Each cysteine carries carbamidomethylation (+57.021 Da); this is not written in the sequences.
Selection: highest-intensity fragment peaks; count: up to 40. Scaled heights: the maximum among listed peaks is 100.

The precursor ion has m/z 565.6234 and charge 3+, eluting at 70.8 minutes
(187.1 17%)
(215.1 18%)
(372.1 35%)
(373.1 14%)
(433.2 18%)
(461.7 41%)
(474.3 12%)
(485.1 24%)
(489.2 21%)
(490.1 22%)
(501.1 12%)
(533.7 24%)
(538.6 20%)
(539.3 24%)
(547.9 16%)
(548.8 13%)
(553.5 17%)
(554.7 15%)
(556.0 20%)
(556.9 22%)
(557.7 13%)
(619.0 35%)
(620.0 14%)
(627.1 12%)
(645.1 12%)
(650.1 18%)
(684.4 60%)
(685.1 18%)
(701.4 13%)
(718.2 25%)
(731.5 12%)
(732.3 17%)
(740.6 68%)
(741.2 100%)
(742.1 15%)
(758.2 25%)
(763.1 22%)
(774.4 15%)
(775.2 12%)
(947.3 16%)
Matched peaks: 187.1 a2, 215.1 b2, 372.1 y3-NH3, 433.2 y7^2+, 461.7 y8^2+, 489.2 b10^2+, 490.1 y4, 538.6 b11^2+, 554.7 y10^2+, 619.0 y5, 620.0 y5 isotope, 627.1 y12^2+, 684.4 y13^2+, 718.2 y6, 741.2 y14^2+
Proposed peptides:
- DVLDGSSVGFVETLEK | 99%
PTMs: none | Calculated mass: 1693.8410 Da | Precursor error: +4.3 ppm | Matched intensity: 49% | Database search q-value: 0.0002 | Observed mass: 1693.848 Da | Order not shown by the fragments: D1-V2, G5-S6, S7-V8, T13-K16

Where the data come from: Digested with trypsin. The technique used to fragment the peptides was CID. Low-resolution MS/MS; allow 0.5 m/z on fragment masses.